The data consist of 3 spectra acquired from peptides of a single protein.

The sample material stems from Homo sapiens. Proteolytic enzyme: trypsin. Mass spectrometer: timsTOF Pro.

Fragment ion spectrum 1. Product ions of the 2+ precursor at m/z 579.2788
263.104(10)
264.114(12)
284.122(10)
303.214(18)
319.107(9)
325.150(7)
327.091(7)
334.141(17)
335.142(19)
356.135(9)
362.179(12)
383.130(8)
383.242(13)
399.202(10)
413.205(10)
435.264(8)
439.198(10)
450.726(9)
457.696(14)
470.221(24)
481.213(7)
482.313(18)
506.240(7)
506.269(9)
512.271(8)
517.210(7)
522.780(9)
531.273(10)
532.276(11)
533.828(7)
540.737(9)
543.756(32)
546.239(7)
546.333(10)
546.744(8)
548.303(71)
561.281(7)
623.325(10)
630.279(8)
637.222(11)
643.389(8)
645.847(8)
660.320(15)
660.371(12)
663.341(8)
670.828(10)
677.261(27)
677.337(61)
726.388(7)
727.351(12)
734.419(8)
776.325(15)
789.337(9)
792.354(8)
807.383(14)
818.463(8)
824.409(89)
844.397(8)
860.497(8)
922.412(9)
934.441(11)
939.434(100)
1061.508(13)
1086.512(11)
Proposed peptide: AFDFENMKR, probability 99%
Fragment annotation: y7 (939.43), y6 (824.41), y4 (548.30), y5 (677.34), y8²⁺ (543.76), y7²⁺ (470.22), y2 (303.21), b3 (334.14), y5-NH3 (660.32), y6-NH3 (807.38), y8 (1086.51), y4-NH3 (531.27), internal FD (263.10), y7-NH3 (922.41), b4 (481.21)

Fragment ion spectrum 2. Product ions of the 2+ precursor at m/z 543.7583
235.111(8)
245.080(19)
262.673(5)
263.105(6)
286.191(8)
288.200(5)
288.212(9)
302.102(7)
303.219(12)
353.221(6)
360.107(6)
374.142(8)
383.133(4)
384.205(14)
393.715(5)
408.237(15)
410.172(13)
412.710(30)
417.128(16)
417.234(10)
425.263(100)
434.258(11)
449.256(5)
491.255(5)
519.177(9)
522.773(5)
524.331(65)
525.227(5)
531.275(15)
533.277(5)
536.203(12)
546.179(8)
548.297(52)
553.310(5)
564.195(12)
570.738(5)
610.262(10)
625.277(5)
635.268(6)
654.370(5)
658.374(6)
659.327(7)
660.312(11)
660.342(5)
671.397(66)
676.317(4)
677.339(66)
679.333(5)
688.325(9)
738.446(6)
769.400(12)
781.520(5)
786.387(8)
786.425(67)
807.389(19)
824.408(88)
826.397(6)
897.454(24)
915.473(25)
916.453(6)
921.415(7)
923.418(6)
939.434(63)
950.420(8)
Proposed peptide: FDFENMKR, probability 99%
Fragment annotation: y6 (824.41), y5 (677.34), y7 (939.43), y4 (548.30), y6²⁺ (412.71), y6-NH3 (807.39), y4-NH3 (531.28), b3 (410.17), y2 (303.22), y3 (434.26), y5-NH3 (660.31), y3-NH3 (417.23), y2-NH3 (286.19), a2 (235.11), y7-H2O (921.42), y5-H2O (659.33), b2 (263.11)

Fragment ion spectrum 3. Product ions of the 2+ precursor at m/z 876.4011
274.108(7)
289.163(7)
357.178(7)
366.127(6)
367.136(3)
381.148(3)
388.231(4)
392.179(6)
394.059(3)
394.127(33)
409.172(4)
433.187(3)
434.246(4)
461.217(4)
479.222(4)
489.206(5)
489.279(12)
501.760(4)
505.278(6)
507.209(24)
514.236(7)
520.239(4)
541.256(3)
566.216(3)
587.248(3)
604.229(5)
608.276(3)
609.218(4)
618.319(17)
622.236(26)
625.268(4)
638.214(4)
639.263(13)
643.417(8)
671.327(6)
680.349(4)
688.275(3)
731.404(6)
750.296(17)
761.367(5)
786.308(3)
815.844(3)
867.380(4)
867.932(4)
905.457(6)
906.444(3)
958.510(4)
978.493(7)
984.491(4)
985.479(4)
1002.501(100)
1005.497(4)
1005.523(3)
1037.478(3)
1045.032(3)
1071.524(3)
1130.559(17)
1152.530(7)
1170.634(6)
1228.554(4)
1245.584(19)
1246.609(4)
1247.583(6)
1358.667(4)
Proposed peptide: DDYLDQPC[Propionamide]LETVNR, probability 99%
Fragment annotation: y8 (1002.50), b3 (394.13), b5 (622.24), b4 (507.21), y10 (1245.58), y5 (618.32), y9 (1130.56), b6 (750.30), y4 (489.28), internal PC[Propionamide]LE (514.24), y2 (289.16), internal LDQ (357.18), a3 (366.13), y6 (731.40), y7 (905.46), y11-NH3²⁺ (671.33), internal DYL (392.18), y12²⁺ (761.37), b5-H2O (604.23), b4-H2O (489.21), y8-NH3 (985.48), y8-H2O (984.49), y8²⁺ (501.76), y10-NH3 (1228.55), y3 (388.23), y11 (1358.67), internal YLDQ (520.24), parent-H2O²⁺ (867.38)

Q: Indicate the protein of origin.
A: Rab GDP dissociation inhibitor alpha (GDI1, P31150).

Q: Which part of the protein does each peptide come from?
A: DDYLDQPCLETVNR (195-208), AFDFENMKR (428-436), FDFENMKR (429-436).

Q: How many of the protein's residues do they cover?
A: Of the 447 residues in the protein, the peptides cover 23, or 5%.